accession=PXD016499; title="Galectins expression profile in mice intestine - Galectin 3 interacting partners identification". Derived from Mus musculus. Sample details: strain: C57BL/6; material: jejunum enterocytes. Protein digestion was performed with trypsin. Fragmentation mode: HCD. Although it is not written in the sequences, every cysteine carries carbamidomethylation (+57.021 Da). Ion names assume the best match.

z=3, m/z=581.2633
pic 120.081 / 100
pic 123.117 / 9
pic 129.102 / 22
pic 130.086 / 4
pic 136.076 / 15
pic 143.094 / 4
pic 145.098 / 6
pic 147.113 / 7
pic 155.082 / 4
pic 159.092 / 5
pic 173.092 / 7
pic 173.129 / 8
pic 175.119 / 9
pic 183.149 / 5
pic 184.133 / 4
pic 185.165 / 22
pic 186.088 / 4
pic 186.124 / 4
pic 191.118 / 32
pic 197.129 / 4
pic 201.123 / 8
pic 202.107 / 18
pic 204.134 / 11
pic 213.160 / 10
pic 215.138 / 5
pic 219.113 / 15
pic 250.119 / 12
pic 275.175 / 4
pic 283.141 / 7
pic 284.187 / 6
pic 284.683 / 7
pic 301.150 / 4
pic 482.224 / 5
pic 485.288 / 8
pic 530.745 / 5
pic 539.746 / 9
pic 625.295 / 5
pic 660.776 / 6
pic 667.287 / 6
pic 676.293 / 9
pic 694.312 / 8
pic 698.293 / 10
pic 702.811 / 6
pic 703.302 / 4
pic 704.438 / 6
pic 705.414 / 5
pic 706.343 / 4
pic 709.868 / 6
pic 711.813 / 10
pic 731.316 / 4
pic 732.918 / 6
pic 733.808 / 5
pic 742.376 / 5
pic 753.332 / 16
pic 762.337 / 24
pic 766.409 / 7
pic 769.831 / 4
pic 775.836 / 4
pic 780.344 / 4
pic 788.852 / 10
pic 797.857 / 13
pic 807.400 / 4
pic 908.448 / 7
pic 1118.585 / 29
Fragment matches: 147.113 y1 | 204.134 y2 | 482.224 y4 | 742.376 y6 | 676.293 y12^2 | 711.813 y13^2 | 762.337 y14^2 | 797.857 y15^2 | 219.113 b2 | 129.102 y1-18 | 130.086 y1-17 | 186.124 y2-18 | 301.150 y3-18 | 667.287 y12-18^2 | 702.811 y13-18^2 | 703.302 y13-17^2 | 753.332 y14-18^2 | 788.852 y15-18^2 | 191.118 a2 | 145.098 int. AT-28 | 155.082 int. AT-18 | 173.092 int. AT | 186.088 int. GQ | 120.081 Imm-F | 136.076 Imm-Y
Hits:
1. FATASADGQIFIYDGK with a calcium ion in place of two protons (+37.947 Da) (unlocalised) (0.90)
From protein: WD repeat-containing protein 1 (Wdr1, O88342)
Residues: 204-219
Neutral mass: 1740.768 Da